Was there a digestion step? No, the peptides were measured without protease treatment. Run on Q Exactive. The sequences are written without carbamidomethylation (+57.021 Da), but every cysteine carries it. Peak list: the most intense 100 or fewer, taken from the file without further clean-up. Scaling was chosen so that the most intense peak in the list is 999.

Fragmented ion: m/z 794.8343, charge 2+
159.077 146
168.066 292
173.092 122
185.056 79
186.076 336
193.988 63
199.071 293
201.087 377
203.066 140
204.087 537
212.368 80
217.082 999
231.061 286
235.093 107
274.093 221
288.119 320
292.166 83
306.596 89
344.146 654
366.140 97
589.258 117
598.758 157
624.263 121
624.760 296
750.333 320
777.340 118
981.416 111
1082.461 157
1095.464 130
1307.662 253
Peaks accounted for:
159.077  internal SA
173.092  internal AE-CO
201.087  internal AE
203.066  a2
217.082  y2-H2O
231.061  b2
235.093  y2
288.119  y3-H2O
292.166  internal YK
344.146  b3
598.758  b11++
750.333  b6
981.416  b9
1082.461  y11
1095.464  b10
Candidate: DDLYKDSSGNTSAES (99%)
Mods: none
Chemical formula: C63H97N17O31
Precursor error: +0.3 ppm
Intensity explained: 58%
Bond coverage: 8 of 14
Order not fixed by the main ion series: K5-D6, S7-G9, S12-A13, E14-S15